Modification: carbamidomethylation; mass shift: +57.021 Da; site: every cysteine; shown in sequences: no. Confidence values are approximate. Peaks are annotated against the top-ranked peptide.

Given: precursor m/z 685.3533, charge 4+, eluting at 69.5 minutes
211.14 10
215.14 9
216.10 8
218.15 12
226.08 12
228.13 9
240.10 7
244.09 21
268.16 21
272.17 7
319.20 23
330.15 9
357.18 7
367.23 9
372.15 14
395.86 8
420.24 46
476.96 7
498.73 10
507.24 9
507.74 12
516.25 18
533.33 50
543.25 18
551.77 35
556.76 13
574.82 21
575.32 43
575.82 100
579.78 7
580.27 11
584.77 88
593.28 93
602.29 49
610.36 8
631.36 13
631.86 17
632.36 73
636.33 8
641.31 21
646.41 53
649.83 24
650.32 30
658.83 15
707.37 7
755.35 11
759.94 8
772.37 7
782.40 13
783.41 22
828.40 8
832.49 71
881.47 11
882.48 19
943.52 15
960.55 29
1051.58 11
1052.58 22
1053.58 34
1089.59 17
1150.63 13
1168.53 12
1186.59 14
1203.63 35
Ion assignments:
218.15	y2
319.20	y3
420.24	y4
533.33	y5
646.41	y6
832.49	y7
960.55	y8
1089.59	y9
1203.63	y10
943.52	y8-NH3
357.18	INE internal
372.15	NEQ internal
Leading candidate: [+43.0058]-M[+15.9949]VSHHNLTTGATLINEQWLLTTAK
Conf.: 90%
PTMs: carbamylation on the N-terminus and oxidation on M1
Monoisotopic mass: 2737.3857 Da
Error: -0.6 ppm
Matched intensity: 26%
Bonds covered: 9 of 23
Order not shown by the fragments: M1-I14, A23-K24

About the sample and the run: Species sampled: Homo sapiens. The sample: material: lung tissue; clinical group: lung adenocarcinoma tumor; method: nanoLC-MS/MS, Q Exactive Plus, data-dependent, label-free. Protease: trypsin. Fragmented by HCD.